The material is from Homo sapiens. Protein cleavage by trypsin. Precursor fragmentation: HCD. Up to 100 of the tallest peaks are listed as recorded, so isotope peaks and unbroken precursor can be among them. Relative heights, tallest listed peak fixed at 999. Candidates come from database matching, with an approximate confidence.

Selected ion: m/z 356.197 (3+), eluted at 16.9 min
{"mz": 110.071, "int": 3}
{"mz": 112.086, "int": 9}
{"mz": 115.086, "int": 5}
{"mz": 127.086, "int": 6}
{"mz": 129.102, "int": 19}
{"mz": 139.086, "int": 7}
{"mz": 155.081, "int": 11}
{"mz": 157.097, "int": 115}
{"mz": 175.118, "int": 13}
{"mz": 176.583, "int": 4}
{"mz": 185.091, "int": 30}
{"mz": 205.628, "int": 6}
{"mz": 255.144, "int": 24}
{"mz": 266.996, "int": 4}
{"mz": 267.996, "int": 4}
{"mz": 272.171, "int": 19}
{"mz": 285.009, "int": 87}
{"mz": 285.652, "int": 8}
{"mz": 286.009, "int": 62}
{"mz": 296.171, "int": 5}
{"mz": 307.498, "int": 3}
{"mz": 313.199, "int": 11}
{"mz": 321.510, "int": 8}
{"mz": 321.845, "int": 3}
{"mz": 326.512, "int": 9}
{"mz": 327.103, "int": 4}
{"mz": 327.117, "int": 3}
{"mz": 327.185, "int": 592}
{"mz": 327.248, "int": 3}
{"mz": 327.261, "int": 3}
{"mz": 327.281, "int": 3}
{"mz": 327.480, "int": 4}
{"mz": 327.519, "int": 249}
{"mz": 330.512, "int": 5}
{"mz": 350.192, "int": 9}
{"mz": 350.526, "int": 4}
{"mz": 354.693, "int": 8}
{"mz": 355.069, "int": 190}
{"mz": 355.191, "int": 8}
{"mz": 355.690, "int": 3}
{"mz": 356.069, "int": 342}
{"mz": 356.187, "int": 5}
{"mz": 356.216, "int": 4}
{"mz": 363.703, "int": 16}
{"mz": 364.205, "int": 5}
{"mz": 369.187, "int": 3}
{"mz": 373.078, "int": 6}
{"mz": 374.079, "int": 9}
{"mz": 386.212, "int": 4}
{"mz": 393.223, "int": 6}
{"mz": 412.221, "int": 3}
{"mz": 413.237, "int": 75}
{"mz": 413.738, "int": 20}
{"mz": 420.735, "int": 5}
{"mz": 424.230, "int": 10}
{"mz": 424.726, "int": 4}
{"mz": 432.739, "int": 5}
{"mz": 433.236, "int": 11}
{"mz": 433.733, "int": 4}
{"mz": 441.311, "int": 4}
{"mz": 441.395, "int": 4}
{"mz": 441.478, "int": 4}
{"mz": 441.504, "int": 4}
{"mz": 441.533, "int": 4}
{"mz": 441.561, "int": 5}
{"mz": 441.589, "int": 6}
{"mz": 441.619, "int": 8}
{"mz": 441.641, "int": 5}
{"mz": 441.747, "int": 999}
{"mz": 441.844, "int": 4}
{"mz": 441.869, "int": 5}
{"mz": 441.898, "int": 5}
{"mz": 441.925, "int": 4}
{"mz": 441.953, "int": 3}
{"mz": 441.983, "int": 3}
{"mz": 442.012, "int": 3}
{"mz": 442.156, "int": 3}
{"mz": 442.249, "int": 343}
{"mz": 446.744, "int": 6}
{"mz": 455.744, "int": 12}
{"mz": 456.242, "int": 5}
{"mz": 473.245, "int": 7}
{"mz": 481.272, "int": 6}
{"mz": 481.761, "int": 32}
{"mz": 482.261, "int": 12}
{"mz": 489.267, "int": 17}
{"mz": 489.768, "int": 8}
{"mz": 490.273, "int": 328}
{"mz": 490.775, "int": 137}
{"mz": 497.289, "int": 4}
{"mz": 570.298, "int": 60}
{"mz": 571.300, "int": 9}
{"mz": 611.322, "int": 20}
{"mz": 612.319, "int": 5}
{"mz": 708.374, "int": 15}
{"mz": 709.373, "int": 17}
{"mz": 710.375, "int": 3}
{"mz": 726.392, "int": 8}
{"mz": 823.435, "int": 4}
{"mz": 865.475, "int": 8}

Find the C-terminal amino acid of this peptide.
Residue: arginine (R).

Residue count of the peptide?
10 residues.

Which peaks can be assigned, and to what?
[(112.086, "imm R-17"), (127.086, "internal-PG-28"), (155.081, "internal-PG"), (157.097, "a2"), (175.118, "y1"), (185.091, "b2"), (255.144, "y2-17"), (272.171, "y2"), (285.652, "y5(2+)"), (313.199, "internal-GVR"), (327.185, "y9(3+)"), (350.192, "precursor-18(3+)"), (350.526, "precursor-18(3+)+i"), (363.703, "y6(2+)"), (364.205, "y6(2+)+i"), (369.187, "y3-17"), (386.212, "y3"), (413.237, "y7(2+)"), (413.738, "y7(2+)+i"), (432.739, "y8-18(2+)"), (433.236, "y8-17(2+)"), (441.747, "y8(2+)"), (473.245, "y4"), (481.272, "y9-18(2+)"), (481.761, "y9-17(2+)"), (482.261, "y9-17(2+)+i"), (490.273, "y9(2+)"), (490.775, "y9(2+)+i"), (570.298, "y5"), (571.300, "y5+i"), (709.373, "y6-17"), (710.375, "y6-17+i"), (726.392, "y6")]

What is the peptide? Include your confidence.
SPGVRPSNPR, probability 99%